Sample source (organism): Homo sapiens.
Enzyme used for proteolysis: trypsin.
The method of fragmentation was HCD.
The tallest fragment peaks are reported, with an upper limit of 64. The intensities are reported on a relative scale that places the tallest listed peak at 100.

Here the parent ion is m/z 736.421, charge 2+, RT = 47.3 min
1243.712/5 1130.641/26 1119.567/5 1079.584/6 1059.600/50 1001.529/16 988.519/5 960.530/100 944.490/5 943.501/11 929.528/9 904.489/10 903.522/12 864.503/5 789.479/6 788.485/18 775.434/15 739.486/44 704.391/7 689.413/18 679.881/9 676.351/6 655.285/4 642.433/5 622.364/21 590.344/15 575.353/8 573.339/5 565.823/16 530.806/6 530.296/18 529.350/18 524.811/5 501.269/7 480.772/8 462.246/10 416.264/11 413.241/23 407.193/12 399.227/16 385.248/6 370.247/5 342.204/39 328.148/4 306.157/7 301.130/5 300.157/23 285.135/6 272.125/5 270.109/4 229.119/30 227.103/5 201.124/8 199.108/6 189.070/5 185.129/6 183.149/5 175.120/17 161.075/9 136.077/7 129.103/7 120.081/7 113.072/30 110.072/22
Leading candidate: IDLAVGDVVKTWR (99%)
Modifications: none
Formula: C67H110N18O19
Calculated mass: 1470.8195 Da
Bonds covered: 10 of 12
Source protein: Fermitin family homolog 3 (FERMT3, Q86UX7)
Position in protein: 581-593
Precursor neutral mass: 1470.827 Da
Stretches of unproven order: G6-D7, T11-W12
Peak assignments: 960.530 y8 | 1059.600 y9 | 342.204 b3 | 229.119 b2 | 1130.641 y10 | 300.157 internal-DLA | 413.241 b4 | 622.364 y11^2+ | 788.485 y6 | 689.413 y5 | 175.120 y1 | 399.227 internal-DLAV | 565.823 y10^2+ | 590.344 y4 | 943.501 y8-NH3 | 462.246 y3 | 679.881 y12^2+ | 201.124 a2 | 480.772 y8^2+ | 385.248 a4 | 185.129 internal-LA | 272.125 internal-VGD | 1243.712 y11